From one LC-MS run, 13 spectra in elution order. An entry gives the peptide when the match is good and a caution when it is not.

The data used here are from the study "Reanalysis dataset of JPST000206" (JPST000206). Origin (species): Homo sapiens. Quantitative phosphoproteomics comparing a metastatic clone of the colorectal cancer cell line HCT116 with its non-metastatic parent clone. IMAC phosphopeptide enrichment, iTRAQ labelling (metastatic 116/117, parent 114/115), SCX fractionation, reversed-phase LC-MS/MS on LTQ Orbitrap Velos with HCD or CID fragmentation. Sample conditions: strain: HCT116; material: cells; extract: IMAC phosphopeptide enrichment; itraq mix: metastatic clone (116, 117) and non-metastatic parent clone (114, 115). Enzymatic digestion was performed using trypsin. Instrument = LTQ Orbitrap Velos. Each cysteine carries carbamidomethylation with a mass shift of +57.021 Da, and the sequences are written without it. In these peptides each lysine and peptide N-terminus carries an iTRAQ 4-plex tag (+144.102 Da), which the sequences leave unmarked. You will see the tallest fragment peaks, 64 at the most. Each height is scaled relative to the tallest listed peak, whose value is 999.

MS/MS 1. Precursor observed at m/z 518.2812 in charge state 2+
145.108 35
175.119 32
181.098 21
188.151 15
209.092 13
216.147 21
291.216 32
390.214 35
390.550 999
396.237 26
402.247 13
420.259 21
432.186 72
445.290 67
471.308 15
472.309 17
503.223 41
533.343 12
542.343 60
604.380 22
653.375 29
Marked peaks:
| m/z | ion |
|---|---|
| 145.108 | intact tag |
| 291.216 | y1 |
| 402.247 | y2-H2O |
| 420.259 | y2 |
| 432.186 | b3 |
| 503.223 | b4 |
| 533.343 | y3 |
| 604.380 | y4 |
Proposed peptides: {"GDDALEK": "probable, 90%"}
Organism: Homo sapiens

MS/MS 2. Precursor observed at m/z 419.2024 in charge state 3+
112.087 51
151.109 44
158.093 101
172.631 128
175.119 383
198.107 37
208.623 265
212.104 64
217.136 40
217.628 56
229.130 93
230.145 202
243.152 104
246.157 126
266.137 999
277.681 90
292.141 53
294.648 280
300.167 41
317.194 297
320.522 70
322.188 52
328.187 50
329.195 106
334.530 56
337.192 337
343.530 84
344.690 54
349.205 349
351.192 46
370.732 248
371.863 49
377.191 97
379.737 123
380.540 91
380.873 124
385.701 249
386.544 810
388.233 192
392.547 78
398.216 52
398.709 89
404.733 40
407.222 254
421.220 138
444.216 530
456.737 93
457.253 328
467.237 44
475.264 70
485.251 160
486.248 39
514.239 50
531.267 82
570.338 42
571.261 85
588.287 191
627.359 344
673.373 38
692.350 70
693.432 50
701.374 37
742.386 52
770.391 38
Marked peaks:
| m/z | ion |
|---|---|
| 112.087 | imm. R-NH3 |
| 151.109 | b1++ |
| 158.093 | y1-NH3 |
| 175.119 | y1 |
| 208.623 | b2++ |
| 229.130 | y2-NH3 |
| 246.157 | y2 |
| 266.137 | b3++ |
| 294.648 | b4++ |
| 300.167 | y3-NH3 |
| 317.194 | y3 |
| 351.192 | b5++ |
| 385.701 | b6-H3PO4++ |
| 386.544 | precursor-H3PO4+++ |
| 388.233 | y4 |
| 421.220 | b7-H3PO4++ |
| 456.737 | b8-H3PO4++ |
| 457.253 | y5-H3PO4 |
| 514.239 | b3-NH3 |
| 531.267 | b3 |
| 570.338 | y6-H3PO4 |
| 571.261 | b4-NH3 |
| 588.287 | b4 |
| 627.359 | y7-H3PO4 |
| 673.373 | a5 |
| 701.374 | b5 |
| 742.386 | y8-H3PO4 |
| 770.391 | b6-H3PO4 |
Proposed peptides: {"RDDGLS(ph)AAAR": "confident, 99%"}
Organism: Homo sapiens

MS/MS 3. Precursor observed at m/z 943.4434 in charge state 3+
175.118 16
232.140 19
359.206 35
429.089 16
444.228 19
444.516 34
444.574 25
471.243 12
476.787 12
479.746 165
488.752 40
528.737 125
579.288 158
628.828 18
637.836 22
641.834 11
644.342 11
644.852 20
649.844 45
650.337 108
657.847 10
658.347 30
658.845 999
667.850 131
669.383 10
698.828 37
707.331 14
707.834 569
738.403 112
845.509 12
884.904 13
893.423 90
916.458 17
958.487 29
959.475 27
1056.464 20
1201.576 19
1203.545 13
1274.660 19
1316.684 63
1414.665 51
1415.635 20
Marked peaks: nothing assigned
Proposed peptides: no confident match

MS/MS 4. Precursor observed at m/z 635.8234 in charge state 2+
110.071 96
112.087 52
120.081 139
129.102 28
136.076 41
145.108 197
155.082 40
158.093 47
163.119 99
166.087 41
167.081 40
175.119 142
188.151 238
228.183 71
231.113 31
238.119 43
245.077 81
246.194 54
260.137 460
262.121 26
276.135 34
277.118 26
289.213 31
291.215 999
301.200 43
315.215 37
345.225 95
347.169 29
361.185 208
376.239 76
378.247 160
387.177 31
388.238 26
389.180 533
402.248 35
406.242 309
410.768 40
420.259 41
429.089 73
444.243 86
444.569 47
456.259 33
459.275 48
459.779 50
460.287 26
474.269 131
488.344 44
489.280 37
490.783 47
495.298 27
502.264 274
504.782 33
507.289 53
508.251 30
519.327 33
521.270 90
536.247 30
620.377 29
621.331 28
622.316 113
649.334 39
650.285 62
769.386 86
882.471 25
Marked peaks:
| m/z | ion |
|---|---|
| 120.081 | imm. F |
| 145.108 | intact tag |
| 260.137 | b1 |
| 291.215 | y1 |
| 361.185 | a2 |
| 388.238 | y2-H2O |
| 389.180 | b2 |
| 406.242 | y2 |
| 474.269 | a3 |
| 502.264 | b3 |
| 521.270 | y3 |
| 621.331 | a4 |
| 622.316 | y4 |
| 649.334 | b4 |
| 769.386 | y5 |
| 882.471 | y6 |
Proposed peptides: {"DELFTDDK": "probable, 95%"}
Organism: Homo sapiens

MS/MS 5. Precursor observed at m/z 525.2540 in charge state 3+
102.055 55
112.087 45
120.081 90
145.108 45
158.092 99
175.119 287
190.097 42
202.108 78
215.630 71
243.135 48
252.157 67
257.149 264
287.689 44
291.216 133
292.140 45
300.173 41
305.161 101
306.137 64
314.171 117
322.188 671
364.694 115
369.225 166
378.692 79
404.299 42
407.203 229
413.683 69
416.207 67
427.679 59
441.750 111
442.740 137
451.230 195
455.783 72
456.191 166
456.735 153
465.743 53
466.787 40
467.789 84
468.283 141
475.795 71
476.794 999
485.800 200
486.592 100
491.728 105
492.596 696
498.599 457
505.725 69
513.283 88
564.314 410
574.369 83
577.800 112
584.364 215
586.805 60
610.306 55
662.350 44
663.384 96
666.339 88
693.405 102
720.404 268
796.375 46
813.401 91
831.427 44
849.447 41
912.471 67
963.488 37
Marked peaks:
| m/z | ion |
|---|---|
| 102.055 | imm. E |
| 112.087 | imm. R-NH3 |
| 120.081 | imm. F |
| 145.108 | intact tag |
| 158.092 | y1-NH3 |
| 175.119 | y1 |
| 215.630 | b2++ |
| 243.135 | int. IE |
| 257.149 | b3-H3PO4++ |
| 305.161 | y2-NH3 |
| 306.137 | b3++ |
| 314.171 | b4-H3PO4++ |
| 322.188 | y2 |
| 378.692 | b5-H3PO4++ |
| 407.203 | b6-H3PO4++ |
| 427.679 | b5++ |
| 451.230 | y3 |
| 456.191 | b6++ |
| 456.735 | b7-H3PO4++ |
| 492.596 | precursor-H3PO4+++ |
| 505.725 | b7++ |
| 564.314 | y4 |
| 577.800 | b9-H3PO4++ |
| 663.384 | y5 |
| 720.404 | y6 |
| 813.401 | b6-H3PO4 |
| 849.447 | y7 |
| 912.471 | b7-H3PO4 |
| 963.488 | y8 |
Proposed peptides: {"ERT(ph)NEGVIEFR": "confident, 98%"}
Organism: Homo sapiens

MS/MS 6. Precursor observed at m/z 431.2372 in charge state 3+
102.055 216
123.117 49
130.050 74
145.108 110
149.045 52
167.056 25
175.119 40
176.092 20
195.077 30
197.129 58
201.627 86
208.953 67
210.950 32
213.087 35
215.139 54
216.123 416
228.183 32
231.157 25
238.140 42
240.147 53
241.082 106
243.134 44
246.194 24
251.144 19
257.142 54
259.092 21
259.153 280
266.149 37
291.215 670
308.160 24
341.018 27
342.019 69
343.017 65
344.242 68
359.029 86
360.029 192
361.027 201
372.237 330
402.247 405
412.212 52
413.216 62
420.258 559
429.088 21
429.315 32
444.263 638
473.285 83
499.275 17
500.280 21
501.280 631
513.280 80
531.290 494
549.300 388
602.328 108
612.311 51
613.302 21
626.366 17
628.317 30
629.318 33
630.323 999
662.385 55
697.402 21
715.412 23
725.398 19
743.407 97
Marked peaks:
| m/z | ion |
|---|---|
| 102.055 | imm. E |
| 145.108 | intact tag |
| 201.627 | y2-H2O++ |
| 215.139 | int. LE-CO |
| 231.157 | a1 |
| 241.082 | int. EE-H2O |
| 243.134 | int. LE |
| 259.092 | int. EE |
| 259.153 | b1 |
| 266.149 | y3-H2O++ |
| 291.215 | y1 |
| 344.242 | a2 |
| 372.237 | b2 |
| 402.247 | y2-H2O |
| 420.258 | y2 |
| 473.285 | a3 |
| 501.280 | b3 |
| 531.290 | y3-H2O |
| 549.300 | y3 |
| 602.328 | a4 |
| 612.311 | b4-H2O |
| 630.323 | b4 |
| 662.385 | y4 |
| 715.412 | a5 |
| 725.398 | b5-H2O |
| 743.407 | b5 |
Proposed peptides: {"NLEELEEK": "probable, 95%"}
Organism: Homo sapiens

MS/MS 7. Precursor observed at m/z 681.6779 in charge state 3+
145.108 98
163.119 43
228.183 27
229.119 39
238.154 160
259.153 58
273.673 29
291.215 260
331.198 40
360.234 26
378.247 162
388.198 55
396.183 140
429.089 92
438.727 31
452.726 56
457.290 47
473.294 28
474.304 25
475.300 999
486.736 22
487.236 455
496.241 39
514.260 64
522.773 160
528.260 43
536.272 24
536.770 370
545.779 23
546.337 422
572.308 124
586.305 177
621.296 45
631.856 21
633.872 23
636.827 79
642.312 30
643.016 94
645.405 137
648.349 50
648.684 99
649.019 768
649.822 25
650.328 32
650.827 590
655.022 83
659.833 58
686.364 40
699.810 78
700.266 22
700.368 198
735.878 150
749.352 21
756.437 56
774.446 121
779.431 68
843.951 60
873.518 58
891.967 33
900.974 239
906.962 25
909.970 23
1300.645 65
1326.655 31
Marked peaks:
| m/z | ion |
|---|---|
| 145.108 | intact tag |
| 229.119 | int. VE |
| 238.154 | y3++ |
| 259.153 | b1 |
| 273.673 | y4++ |
| 291.215 | y1 |
| 360.234 | y2-H2O |
| 378.247 | y2 |
| 388.198 | b2 |
| 396.183 | b5++ |
| 452.726 | b6++ |
| 457.290 | y3-H2O |
| 475.300 | y3 |
| 487.236 | b7-H3PO4++ |
| 536.770 | b8-H3PO4++ |
| 546.337 | y4 |
| 586.305 | b9-H3PO4++ |
| 645.405 | y5 |
| 649.019 | precursor-H3PO4+++ |
| 650.827 | b10-H3PO4++ |
| 699.810 | b10++ |
| 735.878 | b12-H3PO4++ |
| 749.352 | b11++ |
| 756.437 | y6-H2O |
| 774.446 | y6 |
| 779.431 | y13-H3PO4++ |
| 843.951 | y14-H3PO4++ |
| 873.518 | y7 |
| 1300.645 | b10-H3PO4 |
Proposed peptides: {"NESCRLS(ph)VVEVAPSK": "confident, 99%"}
Organism: Homo sapiens

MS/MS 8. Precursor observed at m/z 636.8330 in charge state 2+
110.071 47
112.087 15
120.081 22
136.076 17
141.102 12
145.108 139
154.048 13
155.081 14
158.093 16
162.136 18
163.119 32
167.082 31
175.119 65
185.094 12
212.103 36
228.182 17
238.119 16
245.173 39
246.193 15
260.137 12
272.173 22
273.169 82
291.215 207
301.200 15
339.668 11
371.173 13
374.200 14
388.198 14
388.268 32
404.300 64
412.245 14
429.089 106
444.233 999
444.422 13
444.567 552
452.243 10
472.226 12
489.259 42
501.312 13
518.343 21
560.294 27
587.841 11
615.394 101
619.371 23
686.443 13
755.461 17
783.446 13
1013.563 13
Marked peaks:
| m/z | ion |
|---|---|
| 120.081 | imm. F |
| 145.108 | intact tag |
| 245.173 | a1 |
| 273.169 | b1 |
| 291.215 | y1 |
| 404.300 | y2 |
| 489.259 | b3-H3PO4 |
| 501.312 | y3-NH3 |
| 518.343 | y3 |
| 560.294 | b4-H3PO4 |
| 587.841 | precursor-H3PO4++ |
| 615.394 | y4 |
| 755.461 | y6-H3PO4 |
Proposed peptides: {"QFS(ph)APNLK": "confident, 98%"}
Organism: Homo sapiens

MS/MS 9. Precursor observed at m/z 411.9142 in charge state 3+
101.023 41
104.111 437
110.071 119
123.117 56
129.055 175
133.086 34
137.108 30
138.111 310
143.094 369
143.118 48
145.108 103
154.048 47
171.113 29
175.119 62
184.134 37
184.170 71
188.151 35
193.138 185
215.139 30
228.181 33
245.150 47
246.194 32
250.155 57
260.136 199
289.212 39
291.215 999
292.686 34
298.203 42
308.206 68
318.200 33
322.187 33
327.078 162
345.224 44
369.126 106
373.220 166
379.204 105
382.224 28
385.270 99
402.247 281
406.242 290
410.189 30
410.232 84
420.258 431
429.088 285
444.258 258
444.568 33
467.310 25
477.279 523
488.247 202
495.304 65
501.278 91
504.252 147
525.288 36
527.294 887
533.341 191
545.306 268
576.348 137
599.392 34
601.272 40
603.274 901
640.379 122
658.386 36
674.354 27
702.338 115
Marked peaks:
| m/z | ion |
|---|---|
| 145.108 | intact tag |
| 260.136 | b1 |
| 291.215 | y1 |
| 345.224 | y5++ |
| 373.220 | b2 |
| 406.242 | y2 |
| 444.258 | b3 |
| 477.279 | y3 |
| 527.294 | b4-H2O |
| 545.306 | b4 |
| 576.348 | y4 |
| 640.379 | b5-H2O |
| 658.386 | b5 |
Proposed peptides: {"DIATIVADK": "confident, 98%"}
Organism: Homo sapiens

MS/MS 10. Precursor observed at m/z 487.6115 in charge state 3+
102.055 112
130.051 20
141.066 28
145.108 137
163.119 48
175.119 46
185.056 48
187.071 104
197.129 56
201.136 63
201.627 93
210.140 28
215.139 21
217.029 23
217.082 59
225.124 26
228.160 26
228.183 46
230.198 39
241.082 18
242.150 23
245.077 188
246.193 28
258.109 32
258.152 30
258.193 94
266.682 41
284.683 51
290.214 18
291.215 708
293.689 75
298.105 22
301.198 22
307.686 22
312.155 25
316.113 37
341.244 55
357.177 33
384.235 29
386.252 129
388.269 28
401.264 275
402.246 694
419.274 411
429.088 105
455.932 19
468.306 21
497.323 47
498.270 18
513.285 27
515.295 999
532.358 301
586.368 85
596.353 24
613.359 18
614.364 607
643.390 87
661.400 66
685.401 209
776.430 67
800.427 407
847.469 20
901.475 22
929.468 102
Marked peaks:
| m/z | ion |
|---|---|
| 102.055 | imm. E |
| 145.108 | intact tag |
| 187.071 | int. AD |
| 201.627 | y2-NH3++ |
| 210.140 | y2++ |
| 217.082 | int. DE-CO |
| 230.198 | a1 |
| 242.150 | int. LQ |
| 245.077 | int. DE |
| 258.109 | int. QE |
| 258.193 | b1 |
| 266.682 | y3++ |
| 291.215 | y1 |
| 298.105 | int. ADE-H2O |
| 316.113 | int. ADE |
| 357.177 | int. QEV |
| 386.252 | b2 |
| 401.264 | y2-H2O |
| 402.246 | y2-NH3 |
| 419.274 | y2 |
| 498.270 | b3-NH3 |
| 515.295 | b3 |
| 532.358 | y3 |
| 586.368 | a4 |
| 596.353 | b4-H2O |
| 614.364 | b4 |
| 643.390 | y4-H2O |
| 661.400 | y4 |
| 685.401 | b5 |
| 776.430 | y5 |
| 800.427 | b6 |
| 847.469 | y6 |
| 901.475 | a7 |
| 929.468 | b7 |
Proposed peptides: {"IQEVADELQK": "confident, 99%"}
Organism: Homo sapiens

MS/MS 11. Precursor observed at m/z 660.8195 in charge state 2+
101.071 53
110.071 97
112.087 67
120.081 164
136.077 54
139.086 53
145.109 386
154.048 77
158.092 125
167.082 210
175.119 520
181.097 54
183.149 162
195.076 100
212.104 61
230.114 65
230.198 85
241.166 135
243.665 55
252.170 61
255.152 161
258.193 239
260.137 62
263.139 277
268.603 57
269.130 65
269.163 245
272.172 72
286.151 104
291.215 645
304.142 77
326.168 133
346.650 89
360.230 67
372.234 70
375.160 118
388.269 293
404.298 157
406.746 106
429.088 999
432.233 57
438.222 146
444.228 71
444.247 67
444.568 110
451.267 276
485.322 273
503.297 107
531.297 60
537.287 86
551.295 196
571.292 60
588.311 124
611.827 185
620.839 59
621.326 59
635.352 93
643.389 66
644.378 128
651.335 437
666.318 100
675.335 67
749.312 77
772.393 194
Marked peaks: nothing assigned
Proposed peptides: no confident match

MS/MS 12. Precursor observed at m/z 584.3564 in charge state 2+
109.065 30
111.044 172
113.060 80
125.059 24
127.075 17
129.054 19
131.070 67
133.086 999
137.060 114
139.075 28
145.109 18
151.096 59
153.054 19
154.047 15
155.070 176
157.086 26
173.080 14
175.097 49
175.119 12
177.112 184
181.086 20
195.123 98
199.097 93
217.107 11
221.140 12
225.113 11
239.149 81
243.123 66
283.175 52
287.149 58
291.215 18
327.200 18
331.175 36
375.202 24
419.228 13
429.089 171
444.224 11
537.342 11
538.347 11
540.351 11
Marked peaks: nothing assigned
Proposed peptides: unknown

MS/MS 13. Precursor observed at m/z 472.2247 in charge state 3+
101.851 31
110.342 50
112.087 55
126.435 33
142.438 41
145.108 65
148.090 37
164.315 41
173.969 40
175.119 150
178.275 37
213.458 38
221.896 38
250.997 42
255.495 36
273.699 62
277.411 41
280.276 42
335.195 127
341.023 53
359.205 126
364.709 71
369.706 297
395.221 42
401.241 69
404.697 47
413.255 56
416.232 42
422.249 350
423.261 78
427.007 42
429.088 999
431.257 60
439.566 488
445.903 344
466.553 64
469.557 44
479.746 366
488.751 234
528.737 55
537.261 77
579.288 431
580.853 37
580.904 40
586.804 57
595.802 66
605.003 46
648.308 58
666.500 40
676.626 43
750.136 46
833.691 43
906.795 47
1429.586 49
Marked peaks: nothing assigned
Proposed peptides: no peptide assigned